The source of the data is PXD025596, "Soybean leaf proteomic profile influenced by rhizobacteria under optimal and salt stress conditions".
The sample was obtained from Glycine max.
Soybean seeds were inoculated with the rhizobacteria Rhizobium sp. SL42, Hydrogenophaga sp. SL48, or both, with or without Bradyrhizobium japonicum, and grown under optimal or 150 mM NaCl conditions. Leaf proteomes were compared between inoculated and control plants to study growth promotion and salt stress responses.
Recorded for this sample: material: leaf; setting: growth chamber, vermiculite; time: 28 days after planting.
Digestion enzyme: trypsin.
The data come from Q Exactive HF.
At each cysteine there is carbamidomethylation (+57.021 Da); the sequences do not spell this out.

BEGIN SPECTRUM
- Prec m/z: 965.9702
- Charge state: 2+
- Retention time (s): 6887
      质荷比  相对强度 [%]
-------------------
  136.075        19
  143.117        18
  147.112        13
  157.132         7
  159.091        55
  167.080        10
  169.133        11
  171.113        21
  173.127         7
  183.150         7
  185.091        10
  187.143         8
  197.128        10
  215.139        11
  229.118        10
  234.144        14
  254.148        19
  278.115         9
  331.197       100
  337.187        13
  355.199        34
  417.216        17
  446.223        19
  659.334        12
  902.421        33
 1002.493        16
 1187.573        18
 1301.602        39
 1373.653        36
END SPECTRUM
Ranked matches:
1) GLTTWANWVDQNVDPSK - secure, 99%
Modifications: none; Elemental formula: C86H127N23O28; Calculated monoisotopic mass: 1929.9221 Da; Cleavages seen: 9 of 16; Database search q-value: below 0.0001; From protein: Uncharacterized protein (LOC100818476, I1MER4); Residues: 249-265; Protein's organism: Glycine max; Neutral mass: 1929.926 Da; Stretches of unproven order: G1-L2, T3-A6, W8-V9, D10-Q11, N12-V13
What each peak is: 147.112 -> y1; 234.144 -> y2; 331.197 -> y3; 446.223 -> y4; 659.334 -> y6; 902.421 -> y8; 1187.573 -> y10; 1301.602 -> y11; 171.113 -> b2; 254.148 -> b3-H2O; 355.199 -> b4-H2O; 143.117 -> a2; 167.080 -> int. PS-H2O; 185.091 -> int. PS; 187.143 -> int. LT-CO; 197.128 -> int. LT-H2O; 215.139 -> int. LT; 159.091 -> Imm-W